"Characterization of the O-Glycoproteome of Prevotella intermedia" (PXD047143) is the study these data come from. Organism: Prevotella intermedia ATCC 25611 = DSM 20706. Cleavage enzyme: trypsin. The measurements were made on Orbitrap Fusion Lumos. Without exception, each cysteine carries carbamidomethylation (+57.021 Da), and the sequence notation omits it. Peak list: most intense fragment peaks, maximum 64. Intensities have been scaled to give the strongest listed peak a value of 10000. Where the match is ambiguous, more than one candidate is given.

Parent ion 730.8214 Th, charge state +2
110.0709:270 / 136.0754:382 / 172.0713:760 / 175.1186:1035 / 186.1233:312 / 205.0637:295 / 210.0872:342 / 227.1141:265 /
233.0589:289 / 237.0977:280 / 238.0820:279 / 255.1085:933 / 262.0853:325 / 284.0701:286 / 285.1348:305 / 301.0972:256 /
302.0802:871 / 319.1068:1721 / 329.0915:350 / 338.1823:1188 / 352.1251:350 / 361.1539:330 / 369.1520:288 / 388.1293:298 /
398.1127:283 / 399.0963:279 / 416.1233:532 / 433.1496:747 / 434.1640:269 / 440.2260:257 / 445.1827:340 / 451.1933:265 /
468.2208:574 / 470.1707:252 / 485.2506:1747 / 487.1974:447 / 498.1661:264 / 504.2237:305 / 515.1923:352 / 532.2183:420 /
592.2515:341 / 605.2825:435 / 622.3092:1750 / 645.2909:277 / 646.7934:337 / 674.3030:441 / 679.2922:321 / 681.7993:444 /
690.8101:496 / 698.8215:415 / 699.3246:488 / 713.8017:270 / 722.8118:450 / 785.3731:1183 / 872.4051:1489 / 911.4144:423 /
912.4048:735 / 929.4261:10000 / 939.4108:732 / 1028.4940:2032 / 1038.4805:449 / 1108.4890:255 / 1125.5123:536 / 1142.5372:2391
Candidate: NGM[Oxidation]NVGSYHFYR
Estimated confidence: firm, 99%
Chemical formula: C64H89N19O19S
Explained intensity: 78%
Observed mass: 1459.628 Da
Stretches of unproven order: N1-G2
Assigned peaks:
110.0709:270 [imm H] / 136.0754:382 [imm Y] / 172.0713:760 [b2] / 175.1186:1035 [y1] / 186.1233:312 [unassigned] / 205.0637:295 [int(GM[Oxidation])] / 210.0872:342 [unassigned] / 227.1141:265 [unassigned] /
233.0589:289 [unassigned] / 237.0977:280 [unassigned] / 238.0820:279 [unassigned] / 255.1085:933 [b3-CH4SO] / 262.0853:325 [int(M[Oxidation]N)] / 284.0701:286 [unassigned] / 285.1348:305 [int(HF)] / 301.0972:256 [b3-H2O] /
302.0802:871 [b3-NH3] / 319.1068:1721 [b3] / 329.0915:350 [unassigned] / 338.1823:1188 [y2] / 352.1251:350 [unassigned] / 361.1539:330 [int(M[Oxidation]NV)] / 369.1520:288 [b4-CH4SO] / 388.1293:298 [unassigned] /
398.1127:283 [unassigned] / 399.0963:279 [unassigned] / 416.1233:532 [b4-NH3] / 433.1496:747 [b4] / 434.1640:269 [unassigned] / 440.2260:257 [unassigned] / 445.1827:340 [int(GSYH)] / 451.1933:265 [unassigned] /
468.2208:574 [y3-NH3] / 470.1707:252 [unassigned] / 485.2506:1747 [y3] / 487.1974:447 [unassigned] / 498.1661:264 [unassigned] / 504.2237:305 [a5] / 515.1923:352 [b5-NH3] / 532.2183:420 [b5] /
592.2515:341 [unassigned] / 605.2825:435 [y4-NH3] / 622.3092:1750 [y4] / 645.2909:277 [y10²⁺] / 646.7934:337 [unassigned] / 674.3030:441 [unassigned] / 679.2922:321 [unassigned] / 681.7993:444 [unassigned] /
690.8101:496 [unassigned] / 698.8215:415 [p-CH4SO²⁺] / 699.3246:488 [p-CH4SO²⁺ 13C] / 713.8017:270 [unassigned] / 722.8118:450 [unassigned] / 785.3731:1183 [y5] / 872.4051:1489 [y6] / 911.4144:423 [y7-H2O] /
912.4048:735 [y7-NH3] / 929.4261:10000 [y7] / 939.4108:732 [unassigned] / 1028.4940:2032 [y8] / 1038.4805:449 [unassigned] / 1108.4890:255 [unassigned] / 1125.5123:536 [y9-NH3] / 1142.5372:2391 [y9]